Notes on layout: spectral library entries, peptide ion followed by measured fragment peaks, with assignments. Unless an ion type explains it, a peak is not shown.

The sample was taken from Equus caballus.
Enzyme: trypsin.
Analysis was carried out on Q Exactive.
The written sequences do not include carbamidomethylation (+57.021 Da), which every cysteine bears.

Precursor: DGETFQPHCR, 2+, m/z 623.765
133.043 18 C(cam) immonium
158.093 17 y1-NH3
173.056 15 b2
175.119 79 y1
302.098 21 b3
335.150 11 y2
552.236 13 y4-NH3
569.262 100 y4
680.295 13 y5-NH3
697.318 11 y5
844.388 18 y6
945.437 12 y7
Probability correct: 0.99

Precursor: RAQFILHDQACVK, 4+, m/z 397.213
130.087 28 y1-NH3
133.043 14 C(cam) immonium
147.113 43 y1
199.181 18 internal IL-CO
200.103 2 internal AQ
200.151 33 a2
210.135 4 b2-H2O
211.119 17 b2-NH3
223.155 26 internal LH-CO
227.176 5 internal IL
228.146 100 b2
228.171 2 y2-H2O
232.075 7 internal AC
233.165 25 internal FI-CO
244.093 18 internal DQ
246.182 18 y2
251.150 65 internal LH
253.093 33 internal HD
261.159 8 internal FI
315.130 13 internal DQA
328.209 44 a3
339.178 14 b3-NH3
356.204 99 b3
360.132 3 internal QAC
364.234 4 internal ILH
366.178 13 internal LHD
381.152 8 internal HDQ
406.212 20 y3
452.189 15 internal HDQA
475.162 8 internal DQAC
475.278 65 a4
477.250 13 y4
486.246 38 b4-NH3
494.236 5 internal LHDQ
503.273 53 b4
588.281 16 y5-NH3
605.308 20 y5
703.308 4 y6-NH3
720.335 60 y6
857.395 39 y7
970.478 10 y8
Probability correct: 0.99